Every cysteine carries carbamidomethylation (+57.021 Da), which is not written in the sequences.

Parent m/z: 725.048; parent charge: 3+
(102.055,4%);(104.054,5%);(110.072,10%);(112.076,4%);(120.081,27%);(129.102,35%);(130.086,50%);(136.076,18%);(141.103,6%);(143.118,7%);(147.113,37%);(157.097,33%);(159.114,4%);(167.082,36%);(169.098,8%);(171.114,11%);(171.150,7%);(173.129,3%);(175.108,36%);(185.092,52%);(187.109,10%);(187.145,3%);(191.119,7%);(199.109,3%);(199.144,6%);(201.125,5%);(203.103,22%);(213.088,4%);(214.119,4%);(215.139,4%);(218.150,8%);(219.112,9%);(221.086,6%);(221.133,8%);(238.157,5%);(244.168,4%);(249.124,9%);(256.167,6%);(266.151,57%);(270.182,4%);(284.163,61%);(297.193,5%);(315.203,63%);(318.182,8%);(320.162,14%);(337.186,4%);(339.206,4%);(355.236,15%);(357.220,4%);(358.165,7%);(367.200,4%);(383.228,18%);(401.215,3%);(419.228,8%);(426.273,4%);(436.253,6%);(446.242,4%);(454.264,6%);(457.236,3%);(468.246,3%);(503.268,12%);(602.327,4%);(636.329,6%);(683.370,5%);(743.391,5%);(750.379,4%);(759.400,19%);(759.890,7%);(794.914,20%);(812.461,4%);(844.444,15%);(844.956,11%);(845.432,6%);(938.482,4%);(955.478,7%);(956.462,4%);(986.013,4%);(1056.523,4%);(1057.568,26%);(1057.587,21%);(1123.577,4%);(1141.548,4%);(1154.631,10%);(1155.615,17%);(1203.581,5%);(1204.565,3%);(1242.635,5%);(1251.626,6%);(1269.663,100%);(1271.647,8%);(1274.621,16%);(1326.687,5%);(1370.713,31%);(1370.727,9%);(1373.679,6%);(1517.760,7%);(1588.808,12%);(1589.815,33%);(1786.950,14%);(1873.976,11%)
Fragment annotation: imm E 102.06; imm M 104.05; imm F 120.08; y1-H2O 129.10; y1-NH3 130.09; int PA-CO 141.10; int VA-CO 143.12; y1 147.11; int VG 157.10; int SV-CO 159.11; int PA 169.10; int VA 171.11; int VV-CO 171.15; a2 175.11; b2-H2O 185.09; int SV 187.11; int AF-CO 191.12; int TP 199.11; int VV 199.14; y2-NH3 201.13; b2 203.10; int PD 213.09; y2 218.15; int AF 219.11; int FT 249.12; int PSV-H2O 266.15; int VVA 270.18; int PSV 284.16; y3-H2O 297.19; y3 315.20; int VAF 318.18; int AFT 320.16; int PSVV 383.23; int VAFT 419.23; y4 446.24; int PSVVA 454.26; b5-H2O 468.25; y5 503.27; y6 602.33; y14-H2O++ 750.38; y14++ 759.40; y15++ 794.91; y16++ 844.44; y19++ 986.01; y10 1057.59; y12 1269.66; y13 1370.71; y14 1517.76; y15 1588.81; y17 1786.95; y18 1873.98
Leading candidate: TTPSVVAFTPDGERLVGMPAK (confident, 99%)
Modifications: none | Formula: C96H157N25O30S | Monoisotopic mass: 2172.1249 Da | Intensity explained: 71% | Cleavages seen: 15 of 20 | Species: Rattus norvegicus | Observed mass: 2172.122 Da

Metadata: The specimen is from Rattus norvegicus. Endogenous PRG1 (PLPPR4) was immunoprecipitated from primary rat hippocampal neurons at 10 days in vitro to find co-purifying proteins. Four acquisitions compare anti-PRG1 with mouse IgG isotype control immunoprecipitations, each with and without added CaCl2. Conditions of this sample: material: primary hippocampal neurons, immunoprecipitate; time: 10 days in vitro. Peptides were generated by digestion with trypsin. Note that the instrument was Q Exactive HF-X. Fragment m/z values are singly charged equivalents where a charge could be assigned, and as recorded otherwise.